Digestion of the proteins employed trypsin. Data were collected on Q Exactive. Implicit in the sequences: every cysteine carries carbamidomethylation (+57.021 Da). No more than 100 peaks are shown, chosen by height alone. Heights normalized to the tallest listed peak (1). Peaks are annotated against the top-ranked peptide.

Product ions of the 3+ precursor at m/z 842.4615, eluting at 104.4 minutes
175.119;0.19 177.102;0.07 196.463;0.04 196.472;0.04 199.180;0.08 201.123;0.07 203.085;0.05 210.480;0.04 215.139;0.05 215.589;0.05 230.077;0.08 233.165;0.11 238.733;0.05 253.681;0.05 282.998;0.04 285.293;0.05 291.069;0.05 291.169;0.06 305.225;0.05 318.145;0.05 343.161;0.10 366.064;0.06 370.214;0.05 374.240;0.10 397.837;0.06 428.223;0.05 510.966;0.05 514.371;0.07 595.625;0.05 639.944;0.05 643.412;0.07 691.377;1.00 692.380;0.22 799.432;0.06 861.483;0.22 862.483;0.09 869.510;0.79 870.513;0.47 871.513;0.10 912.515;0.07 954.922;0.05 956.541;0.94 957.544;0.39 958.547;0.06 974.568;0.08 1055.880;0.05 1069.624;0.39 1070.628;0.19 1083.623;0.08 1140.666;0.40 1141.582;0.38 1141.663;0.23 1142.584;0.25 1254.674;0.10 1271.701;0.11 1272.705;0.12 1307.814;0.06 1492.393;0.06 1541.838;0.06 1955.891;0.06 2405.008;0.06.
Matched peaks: [(175.119, "y1"), (514.371, "y4"), (643.412, "y5"), (869.510, "y7"), (956.541, "y8"), (1069.624, "y9"), (1140.666, "y10"), (1271.701, "y11"), (799.432, "b7"), (912.515, "b8"), (1141.582, "b10"), (1254.674, "b11"), (199.180, "a2"), (201.123, "int. LS"), (203.085, "int. MA"), (215.139, "int. TI"), (230.077, "int. ND"), (343.161, "int. IND"), (870.513, "y7 iso1"), (871.513, "y7 iso2"), (957.544, "y8 iso1"), (958.547, "y8 iso2"), (1070.628, "y9 iso1"), (1141.663, "y10 iso1"), (1142.584, "b10 iso1"), (1272.705, "y11 iso1")]
Putative peptide: LLREGETINDLMALSPEEILLR
Conf.: 99%
Other possibilities: none
Theoretical neutral mass: 2524.3571 Da; Share of listed intensity explained: 64%; Backbone bonds with an ion: 11 of 21